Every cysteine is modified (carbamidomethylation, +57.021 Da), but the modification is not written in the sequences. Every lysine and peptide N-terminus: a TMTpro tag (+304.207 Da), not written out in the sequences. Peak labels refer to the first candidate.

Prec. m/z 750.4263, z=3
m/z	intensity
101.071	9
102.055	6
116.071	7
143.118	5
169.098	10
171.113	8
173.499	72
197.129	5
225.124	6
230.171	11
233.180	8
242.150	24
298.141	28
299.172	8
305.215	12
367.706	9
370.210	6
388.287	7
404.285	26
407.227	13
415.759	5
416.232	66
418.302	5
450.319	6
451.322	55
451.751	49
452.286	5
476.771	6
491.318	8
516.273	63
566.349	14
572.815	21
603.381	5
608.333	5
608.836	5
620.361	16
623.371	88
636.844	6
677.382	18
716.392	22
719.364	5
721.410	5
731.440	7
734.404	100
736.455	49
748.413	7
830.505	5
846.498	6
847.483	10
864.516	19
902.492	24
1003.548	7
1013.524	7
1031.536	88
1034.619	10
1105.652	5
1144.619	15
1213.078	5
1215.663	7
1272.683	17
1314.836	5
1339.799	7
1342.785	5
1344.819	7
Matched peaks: 451.322: y1 +K, 566.349: y2 +D, 623.371: y3 +G, 736.455: y4 +I, 864.516: y5 +Q, 1034.619: y7 +GL, 1105.652: y8 +A, 404.285: b1 +V, 491.318: b2 +S, 620.361: b3 +E, 677.382: b4 +G, 734.404: b5 +G, 902.492: b7 +PA, 1031.536: b8 +E, 1144.619: b9 +I, 1215.663: b10 +A, 1272.683: b11 +G, 846.498: y5-H2O, 847.483: y5-NH3, 716.392: b5-H2O, 1013.524: b8-H2O, 1003.548: a8, 143.118: int(GL-CO), 169.098: int(PA), 171.113: int(GL), 242.150: int(LQ), 298.141: int(PAE), 299.172: int(GLQ), 370.210: int(AGLQ), 101.071: imm. Q, 102.055: imm. E, 305.215: cleaved tag
Match: VSEGGPAEIAGLQIGDK, probability 0.99
Precursor mass error: +0.5 ppm
Explained intensity: 62%
Source protein: Tax1-binding protein 3 (Tax1bp3, Q9DBG9)
Taxon: Mus musculus
Order not shown by the fragments: P6-A7

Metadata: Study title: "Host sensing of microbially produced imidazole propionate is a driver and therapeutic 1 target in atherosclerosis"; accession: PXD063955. Organism: Mus musculus. Proteins were subjected to digestion with trypsin. The instrument was Orbitrap Fusion, and the fragmentation method was HCD.